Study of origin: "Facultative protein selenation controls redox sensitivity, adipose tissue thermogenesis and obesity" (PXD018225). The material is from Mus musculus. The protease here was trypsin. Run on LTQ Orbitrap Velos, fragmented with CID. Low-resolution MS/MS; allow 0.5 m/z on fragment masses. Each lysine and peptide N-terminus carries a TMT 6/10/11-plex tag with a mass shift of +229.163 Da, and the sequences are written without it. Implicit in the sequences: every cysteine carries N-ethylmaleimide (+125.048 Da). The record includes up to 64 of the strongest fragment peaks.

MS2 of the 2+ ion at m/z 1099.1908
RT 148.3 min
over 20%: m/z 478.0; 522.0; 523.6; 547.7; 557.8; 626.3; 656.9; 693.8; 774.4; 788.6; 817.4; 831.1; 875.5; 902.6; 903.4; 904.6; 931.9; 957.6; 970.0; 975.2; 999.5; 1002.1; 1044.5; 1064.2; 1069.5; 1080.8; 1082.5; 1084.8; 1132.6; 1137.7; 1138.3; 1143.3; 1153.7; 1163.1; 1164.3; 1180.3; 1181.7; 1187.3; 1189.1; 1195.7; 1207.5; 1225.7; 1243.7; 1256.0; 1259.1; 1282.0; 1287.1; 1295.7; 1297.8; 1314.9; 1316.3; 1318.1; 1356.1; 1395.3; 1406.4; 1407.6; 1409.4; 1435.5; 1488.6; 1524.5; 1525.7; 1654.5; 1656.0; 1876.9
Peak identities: [(902.6, "b6"), (1295.7, "y10"), (875.5, "y6"), (903.4, "b6 isotope"), (1225.7, "b9"), (999.5, "b7")]
Best hit: LLSLMDPLLPLSVLSK - fairly confident, 90%
PTMs: only the fixed ones
Calculated monoisotopic mass: 2196.3573 Da
Precursor mass error: +4.4 ppm
Matched intensity: 10%
Cleavages seen: 4 of 15
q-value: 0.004
From protein: Hormone-sensitive lipase (Lipe, P54310)
Protein positions: 465-480
Organism: Mus musculus
Residues whose order the peaks leave open: L1-D6, L11-K16